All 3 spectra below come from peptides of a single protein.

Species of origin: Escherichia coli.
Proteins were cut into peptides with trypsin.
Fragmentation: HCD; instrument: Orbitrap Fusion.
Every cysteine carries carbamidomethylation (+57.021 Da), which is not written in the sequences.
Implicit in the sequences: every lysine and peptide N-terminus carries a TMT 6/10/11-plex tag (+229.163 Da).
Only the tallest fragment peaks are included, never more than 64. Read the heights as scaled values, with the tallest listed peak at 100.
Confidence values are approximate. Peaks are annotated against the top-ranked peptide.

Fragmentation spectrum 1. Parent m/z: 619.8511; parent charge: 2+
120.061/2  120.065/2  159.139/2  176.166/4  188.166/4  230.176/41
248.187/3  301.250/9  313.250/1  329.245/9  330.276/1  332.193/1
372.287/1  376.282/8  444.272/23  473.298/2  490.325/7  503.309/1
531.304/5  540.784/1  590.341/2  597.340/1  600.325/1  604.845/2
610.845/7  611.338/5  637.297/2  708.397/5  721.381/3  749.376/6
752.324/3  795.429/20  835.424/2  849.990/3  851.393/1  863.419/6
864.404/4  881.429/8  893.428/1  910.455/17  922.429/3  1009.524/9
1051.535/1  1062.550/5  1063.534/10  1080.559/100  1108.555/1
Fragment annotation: 301.250 a1+; 329.245 b1+; 376.282 y1+; 444.272 b2+; 473.298 y2-NH3+; 490.325 y2+; 503.309 a3+; 531.304 b3+; 600.325 b4-H2O+; 610.845 parent-H2O++; 611.338 parent-NH3++; 708.397 y4+; 721.381 a5+; 749.376 b5+; 795.429 y5+; 835.424 a6+; 863.419 b6+; 893.428 y6-NH3+; 910.455 y6+
Peptide call: VDSSMNK [confident]

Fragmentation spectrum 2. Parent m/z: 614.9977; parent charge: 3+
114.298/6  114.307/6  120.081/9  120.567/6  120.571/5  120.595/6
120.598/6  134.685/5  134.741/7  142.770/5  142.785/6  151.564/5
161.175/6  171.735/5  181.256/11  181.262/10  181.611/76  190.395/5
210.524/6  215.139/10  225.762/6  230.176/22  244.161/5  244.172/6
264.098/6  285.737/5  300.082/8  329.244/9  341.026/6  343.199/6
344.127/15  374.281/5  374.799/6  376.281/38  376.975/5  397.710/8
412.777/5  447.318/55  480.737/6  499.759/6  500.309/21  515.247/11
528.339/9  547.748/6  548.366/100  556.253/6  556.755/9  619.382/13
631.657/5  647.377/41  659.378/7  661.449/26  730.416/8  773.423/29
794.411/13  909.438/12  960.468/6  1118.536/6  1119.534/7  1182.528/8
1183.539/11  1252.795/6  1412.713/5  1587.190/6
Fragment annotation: 120.081 Imm-F; 329.244 b1+; 376.281 y1+; 447.318 y2+; 500.309 b3+; 548.366 y3+; 619.382 a4+; 647.377 b4+; 661.449 y4+; 730.416 b5-CH4SO+; 794.411 b5+; 909.438 b6+; 960.468 b7-CH4SO+; 1118.536 b9-CH4SO+; 1119.534 b9-CH4SO+ 13C; 1182.528 b9+; 1183.539 b9+ 13C
Peptide call: VGNFM(+15.99)DDSAITAK [confident]

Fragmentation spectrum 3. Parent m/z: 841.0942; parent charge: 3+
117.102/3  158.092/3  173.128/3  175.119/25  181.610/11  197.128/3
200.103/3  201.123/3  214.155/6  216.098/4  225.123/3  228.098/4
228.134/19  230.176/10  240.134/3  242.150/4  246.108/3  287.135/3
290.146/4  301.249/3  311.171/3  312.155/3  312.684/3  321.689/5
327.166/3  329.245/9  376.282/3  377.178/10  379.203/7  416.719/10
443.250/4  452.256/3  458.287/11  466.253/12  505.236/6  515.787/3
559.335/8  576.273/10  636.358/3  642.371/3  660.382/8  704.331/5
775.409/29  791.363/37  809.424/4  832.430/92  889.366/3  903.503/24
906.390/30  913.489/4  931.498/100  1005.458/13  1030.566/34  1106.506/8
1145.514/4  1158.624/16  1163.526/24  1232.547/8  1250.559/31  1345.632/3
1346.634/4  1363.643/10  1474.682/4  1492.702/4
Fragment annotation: 158.092 y1-NH3+; 173.128 int(LS-CO); 175.119 y1+; 200.103 int(QA); 201.123 int(LS); 214.155 int(QL-CO); 216.098 int(SQ); 228.098 int(SGT-H2O); 228.134 int(VQ); 242.150 int(QL); 246.108 int(SGT); 287.135 int(SQA); 290.146 y2+; 377.178 y3+; 505.236 y4+; 576.273 y5+; 642.371 b4-H2O+; 660.382 b4+; 704.331 y6+; 775.409 b5+; 791.363 y7+; 832.430 b6+; 889.366 y8-NH3+; 903.503 a7+; 906.390 y8+; 913.489 b7-H2O+; 931.498 b7+; 1005.458 y9+; 1030.566 b8+; 1106.506 y10+; 1145.514 y11-H2O+; 1158.624 b9+; 1163.526 y11+; 1232.547 y12-H2O+; 1250.559 y12+; 1345.632 y13-H2O+; 1346.634 y13-H2O+ 13C; 1363.643 y13+; 1474.682 y14-NH3+
Peptide call: VETTDGVVQLSGTVDSQAQSDR [confident]

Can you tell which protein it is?
Osmotically-inducible protein Y (osmY, P0AFH8).

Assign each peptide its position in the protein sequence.
VDSSMNK (43-49), VGNFMDDSAITAK (50-62), VETTDGVVQLSGTVDSQAQSDR (159-180).

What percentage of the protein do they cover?
Sequence coverage is 21% (42 of 201 residues).